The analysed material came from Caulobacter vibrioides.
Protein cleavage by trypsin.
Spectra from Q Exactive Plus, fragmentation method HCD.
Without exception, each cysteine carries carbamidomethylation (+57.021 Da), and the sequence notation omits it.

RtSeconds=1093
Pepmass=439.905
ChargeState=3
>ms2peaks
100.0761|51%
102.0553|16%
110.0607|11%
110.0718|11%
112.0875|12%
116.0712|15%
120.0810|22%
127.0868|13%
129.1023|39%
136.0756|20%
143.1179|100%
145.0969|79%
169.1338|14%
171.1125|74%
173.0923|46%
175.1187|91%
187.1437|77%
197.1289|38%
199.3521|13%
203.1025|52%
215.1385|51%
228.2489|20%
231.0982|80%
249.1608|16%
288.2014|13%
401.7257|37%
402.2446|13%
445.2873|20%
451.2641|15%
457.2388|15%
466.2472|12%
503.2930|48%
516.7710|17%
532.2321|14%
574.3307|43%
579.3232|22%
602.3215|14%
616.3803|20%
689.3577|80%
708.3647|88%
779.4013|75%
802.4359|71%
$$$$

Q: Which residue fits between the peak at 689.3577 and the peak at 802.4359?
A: The distance between the peaks is 113.0782, which fits the residue mass of leucine or isoleucine (L/I), 113.0841.

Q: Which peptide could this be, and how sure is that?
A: ATITEIDEAKAR [near certain]

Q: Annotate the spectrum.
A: [(102.06, "Imm-E"), (112.09, "Imm-R-NH3"), (145.10, "a2"), (173.09, "b2"), (175.12, "y1"), (401.73, "y7^2"), (445.29, "y4"), (457.24, "y8-H2O^2"), (466.25, "y8^2"), (516.77, "y9^2"), (574.33, "y5"), (689.36, "y6"), (802.44, "y7")]
Looks chimeric with: VAEQYLR [z=2] - b2 171.11, y2 288.20, y3 451.26, y4 579.32, y5 708.36, y6 779.40